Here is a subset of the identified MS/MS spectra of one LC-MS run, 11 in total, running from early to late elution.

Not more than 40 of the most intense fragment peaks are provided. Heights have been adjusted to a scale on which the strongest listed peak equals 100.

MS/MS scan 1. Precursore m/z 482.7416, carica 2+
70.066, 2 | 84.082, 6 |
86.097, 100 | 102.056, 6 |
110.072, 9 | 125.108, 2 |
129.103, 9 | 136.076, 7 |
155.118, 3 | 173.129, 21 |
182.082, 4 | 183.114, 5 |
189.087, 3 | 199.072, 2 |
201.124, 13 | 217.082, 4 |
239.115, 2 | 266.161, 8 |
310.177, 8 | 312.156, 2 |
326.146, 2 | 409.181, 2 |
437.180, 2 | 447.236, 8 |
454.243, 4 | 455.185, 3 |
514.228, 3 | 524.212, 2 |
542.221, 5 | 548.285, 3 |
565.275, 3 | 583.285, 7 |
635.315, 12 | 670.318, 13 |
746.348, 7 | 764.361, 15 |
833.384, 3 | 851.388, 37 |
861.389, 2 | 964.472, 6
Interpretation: LSESTHKY, 99%
Elemental formula: C42H65N11O15
Cleavages seen: 7 of 7
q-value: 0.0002
Protein's organism: Homo sapiens
Peak identities:
- 84.082: immonium K-17
- 86.097: immonium L/I
- 102.056: immonium E
- 110.072: immonium H
- 136.076: immonium Y
- 173.129: a2
- 182.082: y1
- 183.114: b2-18
- 189.087: int ST
- 199.072: int SE-18
- 201.124: b2
- 217.082: int SE
- 239.115: int TH
- 266.161: int HK
- 310.177: y2
- 312.156: b3-18
- 326.146: int STH
- 447.236: y3
- 454.243: int STHK
- 548.285: y4
- 635.315: y5
- 746.348: y6-18
- 764.361: y6
- 833.384: y7-18
- 851.388: y7
- 964.472: precursor

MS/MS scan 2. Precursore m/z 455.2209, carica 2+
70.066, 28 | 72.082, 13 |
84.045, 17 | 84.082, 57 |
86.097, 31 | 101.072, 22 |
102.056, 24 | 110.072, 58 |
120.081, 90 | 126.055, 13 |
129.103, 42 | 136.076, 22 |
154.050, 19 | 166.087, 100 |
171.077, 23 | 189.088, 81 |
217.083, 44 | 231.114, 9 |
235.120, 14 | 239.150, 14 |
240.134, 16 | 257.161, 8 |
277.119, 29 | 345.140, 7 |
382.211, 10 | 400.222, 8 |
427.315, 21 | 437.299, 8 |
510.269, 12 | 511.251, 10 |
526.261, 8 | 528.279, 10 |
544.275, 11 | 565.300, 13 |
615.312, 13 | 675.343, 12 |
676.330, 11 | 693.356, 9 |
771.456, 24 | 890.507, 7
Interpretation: SEQKAAEF, 99%
Elemental formula: C39H60N10O15
Cleavages seen: 5 of 7
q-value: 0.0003
Protein's organism: Homo sapiens
Peak identities:
- 84.045: immonium E-18
- 84.082: immonium K-17
- 101.072: immonium Q
- 102.056: immonium E
- 120.081: immonium F
- 166.087: y1
- 189.088: a2
- 217.083: b2
- 257.161: int QK
- 277.119: y2-18
- 345.140: b3
- 400.222: int KAAE
- 526.261: b5-18
- 544.275: b5
- 565.300: y5
- 615.312: b6
- 675.343: y6-18
- 676.330: y6-17
- 693.356: y6

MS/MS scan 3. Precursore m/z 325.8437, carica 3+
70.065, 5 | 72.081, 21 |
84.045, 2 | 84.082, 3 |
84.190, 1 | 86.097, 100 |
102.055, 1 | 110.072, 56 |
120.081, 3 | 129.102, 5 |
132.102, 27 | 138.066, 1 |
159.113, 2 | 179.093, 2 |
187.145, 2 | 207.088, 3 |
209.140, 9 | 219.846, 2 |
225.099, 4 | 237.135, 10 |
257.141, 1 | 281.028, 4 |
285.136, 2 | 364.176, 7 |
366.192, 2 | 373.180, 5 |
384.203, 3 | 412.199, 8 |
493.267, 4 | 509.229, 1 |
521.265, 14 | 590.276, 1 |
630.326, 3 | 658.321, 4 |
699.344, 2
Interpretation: HVFHHSVL, 99%
Elemental formula: C46H66N14O10
Cleavages seen: 6 of 7
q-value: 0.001
Protein's organism: Homo sapiens
Peak identities:
- 72.081: immonium V
- 86.097: immonium L/I
- 110.072: immonium H
- 120.081: immonium F
- 132.102: y1
- 207.088: int HS-18
- 209.140: a2
- 225.099: int HS
- 237.135: b2
- 257.141: int FH-28
- 285.136: int FH
- 364.176: b6-18^2
- 366.192: b3-18
- 373.180: b6^2
- 384.203: b3
- 493.267: a4
- 509.229: int FHHS
- 521.265: b4
- 630.326: a5
- 658.321: b5

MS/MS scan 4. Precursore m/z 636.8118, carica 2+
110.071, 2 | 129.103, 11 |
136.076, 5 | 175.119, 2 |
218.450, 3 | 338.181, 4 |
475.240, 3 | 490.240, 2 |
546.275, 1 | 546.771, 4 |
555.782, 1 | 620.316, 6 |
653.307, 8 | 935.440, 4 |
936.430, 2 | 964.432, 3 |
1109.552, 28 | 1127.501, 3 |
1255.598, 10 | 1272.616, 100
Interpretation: KYGRDWERY, 90%
Elemental formula: C58H81N17O16
Cleavages seen: 3 of 8
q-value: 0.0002
Protein's organism: Homo sapiens
Peak identities:
- 136.076: immonium Y
- 338.181: y2
- 546.275: b8^2
- 620.316: b5
- 653.307: y4
- 935.440: b7
- 964.432: y7-17
- 1127.501: y8-17
- 1272.616: precursor

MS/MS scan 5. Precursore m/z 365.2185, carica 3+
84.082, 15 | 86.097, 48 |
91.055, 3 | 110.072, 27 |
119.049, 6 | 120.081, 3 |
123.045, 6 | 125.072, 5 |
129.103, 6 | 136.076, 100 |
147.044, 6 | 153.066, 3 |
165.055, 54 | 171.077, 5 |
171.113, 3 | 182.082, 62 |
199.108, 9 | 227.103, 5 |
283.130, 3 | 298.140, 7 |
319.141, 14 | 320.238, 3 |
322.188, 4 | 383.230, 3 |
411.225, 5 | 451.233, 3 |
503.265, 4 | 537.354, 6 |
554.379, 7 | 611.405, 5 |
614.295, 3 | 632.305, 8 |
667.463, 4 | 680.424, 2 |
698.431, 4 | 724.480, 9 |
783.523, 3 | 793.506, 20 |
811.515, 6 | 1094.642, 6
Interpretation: KVRAVIGSTY, 99%
Elemental formula: C49H84N14O14
Cleavages seen: 5 of 9
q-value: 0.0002
Protein's organism: Homo sapiens
Peak identities:
- 84.082: immonium K-17
- 86.097: immonium L/I
- 136.076: immonium Y
- 171.113: int AV
- 182.082: y1
- 283.130: y2
- 537.354: b5-17
- 554.379: b5
- 667.463: b6
- 724.480: b7
- 783.523: a8
- 793.506: b8-18
- 811.515: b8

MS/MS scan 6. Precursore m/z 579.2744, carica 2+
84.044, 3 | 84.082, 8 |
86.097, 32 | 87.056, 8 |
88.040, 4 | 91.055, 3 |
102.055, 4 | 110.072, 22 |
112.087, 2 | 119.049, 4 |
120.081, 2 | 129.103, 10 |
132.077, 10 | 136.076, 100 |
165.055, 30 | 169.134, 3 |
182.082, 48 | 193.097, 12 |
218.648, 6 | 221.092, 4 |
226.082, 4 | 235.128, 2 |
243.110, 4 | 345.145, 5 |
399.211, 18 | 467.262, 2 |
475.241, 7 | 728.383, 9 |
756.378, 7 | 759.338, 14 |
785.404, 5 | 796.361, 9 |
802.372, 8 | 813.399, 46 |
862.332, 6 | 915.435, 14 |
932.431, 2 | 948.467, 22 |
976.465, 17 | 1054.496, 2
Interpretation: NQRPPYGYY, 99%
Elemental formula: C54H72N14O15
Cleavages seen: 5 of 8
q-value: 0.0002
Peak identities:
- 84.044: immonium Q-17
- 87.056: a1
- 112.087: immonium R-17
- 136.076: immonium Y
- 182.082: y1
- 193.097: int YG-28
- 221.092: int YG
- 226.082: b2-17
- 243.110: b2
- 345.145: y2
- 399.211: b3
- 728.383: a6
- 756.378: b6
- 759.338: y6
- 785.404: a7
- 813.399: b7
- 915.435: y7
- 948.467: a8
- 976.465: b8

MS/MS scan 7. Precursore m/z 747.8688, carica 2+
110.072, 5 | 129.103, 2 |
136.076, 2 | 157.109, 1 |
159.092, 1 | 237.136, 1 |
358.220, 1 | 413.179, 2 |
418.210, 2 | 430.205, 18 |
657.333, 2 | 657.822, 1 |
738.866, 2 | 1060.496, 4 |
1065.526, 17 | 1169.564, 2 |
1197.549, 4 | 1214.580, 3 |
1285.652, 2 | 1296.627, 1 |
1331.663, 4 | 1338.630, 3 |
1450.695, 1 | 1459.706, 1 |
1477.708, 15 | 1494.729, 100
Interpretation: RSADFGRTWHVY, 90%
Elemental formula: C68H95N21O18
Cleavages seen: 5 of 11
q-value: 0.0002
Protein's organism: Homo sapiens
Peak identities:
- 110.072: immonium H
- 136.076: immonium Y
- 159.092: immonium W
- 413.179: b4-17
- 418.210: y3
- 430.205: b4
- 657.333: b11^2
- 738.866: precursor-18^2
- 1060.496: b9-17
- 1065.526: y8
- 1197.549: b10-17
- 1214.580: b10
- 1296.627: b11-17
- 1338.630: y11
- 1494.729: precursor

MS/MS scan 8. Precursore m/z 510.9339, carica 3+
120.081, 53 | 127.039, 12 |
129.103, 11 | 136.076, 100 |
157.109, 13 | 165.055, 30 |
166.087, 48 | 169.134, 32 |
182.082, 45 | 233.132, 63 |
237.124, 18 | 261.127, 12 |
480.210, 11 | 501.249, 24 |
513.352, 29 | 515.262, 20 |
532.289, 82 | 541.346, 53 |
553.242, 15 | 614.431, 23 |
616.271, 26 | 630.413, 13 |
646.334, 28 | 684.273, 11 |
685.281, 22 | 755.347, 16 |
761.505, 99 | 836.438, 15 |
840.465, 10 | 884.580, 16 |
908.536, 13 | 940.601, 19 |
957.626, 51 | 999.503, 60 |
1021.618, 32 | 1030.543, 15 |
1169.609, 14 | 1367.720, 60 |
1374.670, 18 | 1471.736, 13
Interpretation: RFIDNLRDRYY, 99%
Elemental formula: C69H103N21O19
Cleavages seen: 6 of 10
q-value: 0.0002
Protein's organism: Homo sapiens
Peak identities:
- 120.081: immonium F
- 136.076: immonium Y
- 182.082: y1
- 501.249: y3
- 515.262: b4-17
- 532.289: b4
- 616.271: y4
- 646.334: b5
- 755.347: y5-17
- 999.503: y7
- 1030.543: b8
- 1169.609: b9-17
- 1374.670: y10

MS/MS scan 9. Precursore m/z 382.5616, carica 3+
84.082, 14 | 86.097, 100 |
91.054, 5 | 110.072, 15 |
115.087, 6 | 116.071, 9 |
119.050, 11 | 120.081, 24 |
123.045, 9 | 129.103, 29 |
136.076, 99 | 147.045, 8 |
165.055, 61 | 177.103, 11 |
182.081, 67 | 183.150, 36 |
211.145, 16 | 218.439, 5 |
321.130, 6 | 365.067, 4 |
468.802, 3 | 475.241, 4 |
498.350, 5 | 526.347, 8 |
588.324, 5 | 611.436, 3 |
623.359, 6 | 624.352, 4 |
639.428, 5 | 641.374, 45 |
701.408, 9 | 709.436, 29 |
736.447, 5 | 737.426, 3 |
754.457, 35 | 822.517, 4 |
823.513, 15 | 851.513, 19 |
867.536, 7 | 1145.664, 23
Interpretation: RQKIDPLLY, 98%
Elemental formula: C53H88N14O14
Cleavages seen: 4 of 8
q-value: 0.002
Protein's organism: Homo sapiens
Peak identities:
- 84.082: immonium K-17
- 86.097: immonium L/I
- 136.076: immonium Y
- 182.081: y1
- 183.150: int PL-28
- 211.145: int PL
- 498.350: a4
- 526.347: b4
- 623.359: b5-18
- 624.352: b5-17
- 641.374: b5
- 823.513: a7
- 851.513: b7
- 1145.664: precursor

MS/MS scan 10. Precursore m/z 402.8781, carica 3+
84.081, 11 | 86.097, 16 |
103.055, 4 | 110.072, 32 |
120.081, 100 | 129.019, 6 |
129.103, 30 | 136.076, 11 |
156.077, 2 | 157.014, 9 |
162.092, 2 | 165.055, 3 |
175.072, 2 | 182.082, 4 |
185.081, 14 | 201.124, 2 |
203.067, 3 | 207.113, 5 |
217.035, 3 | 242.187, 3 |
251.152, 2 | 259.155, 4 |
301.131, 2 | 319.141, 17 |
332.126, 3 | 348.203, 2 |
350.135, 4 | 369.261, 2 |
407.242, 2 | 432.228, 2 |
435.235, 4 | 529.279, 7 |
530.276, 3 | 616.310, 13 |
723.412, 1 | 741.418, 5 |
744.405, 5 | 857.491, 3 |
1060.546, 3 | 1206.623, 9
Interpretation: FSDLKSPLHY, 99%
Elemental formula: C57H83N13O16
Cleavages seen: 8 of 9
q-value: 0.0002
Protein's organism: Homo sapiens
Peak identities:
- 84.081: immonium K-17
- 86.097: immonium L/I
- 110.072: immonium H
- 120.081: immonium F
- 136.076: immonium Y
- 175.072: int SD-28
- 182.082: y1
- 203.067: int SD
- 207.113: a2
- 242.187: int LK
- 251.152: int LH
- 301.131: y2-18
- 319.141: y2
- 332.126: b3-18
- 348.203: int PLH
- 350.135: b3
- 432.228: y3
- 435.235: int SPLH
- 529.279: y4
- 530.276: y9^2
- 616.310: y5
- 744.405: y6
- 857.491: y7
- 1206.623: precursor

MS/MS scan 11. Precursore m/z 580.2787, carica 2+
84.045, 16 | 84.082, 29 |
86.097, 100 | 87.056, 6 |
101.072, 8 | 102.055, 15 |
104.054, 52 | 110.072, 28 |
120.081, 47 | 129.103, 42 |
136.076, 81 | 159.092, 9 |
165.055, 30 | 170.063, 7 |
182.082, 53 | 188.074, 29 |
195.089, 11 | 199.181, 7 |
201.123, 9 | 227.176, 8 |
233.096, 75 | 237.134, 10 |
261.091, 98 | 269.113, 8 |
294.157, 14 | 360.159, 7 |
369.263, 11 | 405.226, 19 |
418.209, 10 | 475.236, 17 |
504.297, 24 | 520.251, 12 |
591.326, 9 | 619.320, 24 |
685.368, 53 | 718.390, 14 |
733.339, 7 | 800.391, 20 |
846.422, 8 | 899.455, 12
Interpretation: MEVDPIGHVY, 99%
Elemental formula: C52H78N12O16S
Cleavages seen: 6 of 9
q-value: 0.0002
Protein's organism: Homo sapiens
Peak identities:
- 84.045: immonium E-18
- 86.097: immonium L/I
- 102.055: immonium E
- 104.054: immonium M
- 110.072: immonium H
- 136.076: immonium Y
- 182.082: y1
- 195.089: int GH
- 233.096: a2
- 237.134: int HV
- 261.091: b2
- 294.157: int GHV
- 360.159: b3
- 405.226: int PIGH
- 418.209: y3
- 475.236: y4
- 504.297: int PIGHV
- 685.368: y6
- 800.391: y7
- 899.455: y8

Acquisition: Taxon: Homo sapiens. Recorded for this sample: extract: MHC class I immunoprecipitated peptides. The peptides went into the measurement without being digested by a protease. MS/MS acquired on orbitrap.